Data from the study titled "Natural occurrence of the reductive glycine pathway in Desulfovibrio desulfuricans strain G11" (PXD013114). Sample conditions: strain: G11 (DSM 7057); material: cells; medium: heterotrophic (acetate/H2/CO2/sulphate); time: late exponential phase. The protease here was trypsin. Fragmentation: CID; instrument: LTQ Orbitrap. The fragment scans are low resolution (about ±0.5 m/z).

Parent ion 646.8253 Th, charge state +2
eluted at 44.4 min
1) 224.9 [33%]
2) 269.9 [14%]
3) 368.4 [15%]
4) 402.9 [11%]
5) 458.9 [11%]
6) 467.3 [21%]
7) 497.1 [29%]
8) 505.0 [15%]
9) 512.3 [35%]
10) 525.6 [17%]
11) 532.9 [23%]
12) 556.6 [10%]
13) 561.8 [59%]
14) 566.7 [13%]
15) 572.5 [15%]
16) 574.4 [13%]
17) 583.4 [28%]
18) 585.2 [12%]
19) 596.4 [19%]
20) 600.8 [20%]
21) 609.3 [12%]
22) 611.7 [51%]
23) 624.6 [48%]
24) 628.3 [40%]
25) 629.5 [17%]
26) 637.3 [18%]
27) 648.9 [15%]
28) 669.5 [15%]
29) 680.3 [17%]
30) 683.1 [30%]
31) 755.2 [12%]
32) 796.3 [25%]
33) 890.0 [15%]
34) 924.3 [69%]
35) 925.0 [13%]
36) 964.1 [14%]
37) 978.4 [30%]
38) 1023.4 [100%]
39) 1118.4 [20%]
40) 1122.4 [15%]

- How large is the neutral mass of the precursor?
  1291.636 Da, where the mass equals 2 times (m/z − 1.00728).

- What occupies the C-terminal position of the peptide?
  That is arginine (R).

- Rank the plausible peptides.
  VAVVQDDVEYR
Confidence in the match: 99%

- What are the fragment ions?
  269.9	b3
467.3	y3
497.1	b5
512.3	y8^2
561.8	y9^2
796.3	y6
924.3	y7
1023.4	y8
1118.4	b10
1122.4	y9

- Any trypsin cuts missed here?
  Missed sites: 0.

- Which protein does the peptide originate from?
  Uncharacterized protein (Defa_26360, A0ABQ0EBZ0), residues 26 to 36.